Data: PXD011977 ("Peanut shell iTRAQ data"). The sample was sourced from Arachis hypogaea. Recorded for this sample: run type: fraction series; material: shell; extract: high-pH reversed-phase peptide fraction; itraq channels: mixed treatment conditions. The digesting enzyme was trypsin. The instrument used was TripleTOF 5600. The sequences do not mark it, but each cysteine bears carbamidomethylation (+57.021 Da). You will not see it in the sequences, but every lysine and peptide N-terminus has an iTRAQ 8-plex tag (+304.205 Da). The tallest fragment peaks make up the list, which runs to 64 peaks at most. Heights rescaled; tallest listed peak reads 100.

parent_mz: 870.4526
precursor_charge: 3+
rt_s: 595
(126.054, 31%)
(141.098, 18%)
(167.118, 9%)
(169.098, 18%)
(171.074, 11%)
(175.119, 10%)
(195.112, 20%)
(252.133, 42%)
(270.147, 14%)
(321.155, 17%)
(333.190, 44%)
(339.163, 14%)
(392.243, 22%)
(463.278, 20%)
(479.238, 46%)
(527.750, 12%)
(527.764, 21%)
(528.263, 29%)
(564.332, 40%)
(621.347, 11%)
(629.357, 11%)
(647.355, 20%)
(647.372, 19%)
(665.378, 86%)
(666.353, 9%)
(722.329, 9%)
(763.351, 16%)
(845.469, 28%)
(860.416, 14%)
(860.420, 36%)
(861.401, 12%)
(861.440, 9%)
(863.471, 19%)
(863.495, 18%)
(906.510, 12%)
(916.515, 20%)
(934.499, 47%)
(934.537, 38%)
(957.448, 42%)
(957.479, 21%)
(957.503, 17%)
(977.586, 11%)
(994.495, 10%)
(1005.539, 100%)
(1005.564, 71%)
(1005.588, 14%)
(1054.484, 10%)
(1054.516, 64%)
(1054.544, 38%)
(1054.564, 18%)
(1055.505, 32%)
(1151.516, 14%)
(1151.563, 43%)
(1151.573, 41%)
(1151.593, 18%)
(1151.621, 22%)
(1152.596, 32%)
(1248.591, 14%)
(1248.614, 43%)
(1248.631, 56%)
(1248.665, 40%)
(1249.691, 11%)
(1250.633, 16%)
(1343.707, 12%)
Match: SATTPTAAPATSPPPPPSEVDASR [confident]
Calculated mass: 2608.3287 Da
Bonds covered: 15 of 23
Stretches of unproven order: P5-T6, P9-S12, S18-D21, A22-S23
Ions assigned: internal PP-CO = 167.118 | internal AP = 169.098 | y1 = 175.119 | internal PP = 195.112 | internal PTA-H2O = 252.133 | internal PTA = 270.147 | y3 = 333.190 | b1 = 392.243 | b2 = 463.278 | y9 2+ = 479.238 | y10 2+ = 527.764 | b3 = 564.332 | b4-H2O = 647.372 | b4 = 665.378 | y7 = 763.351 | b6-H2O = 845.469 | y8 = 860.416 | b6 = 863.471 | b7-H2O = 916.515 | b7 = 934.499 | y9 = 957.479 | b8 = 1005.564 | y10 = 1054.516 | y11 = 1151.573 | y12 = 1248.614 | b12-H2O = 1343.707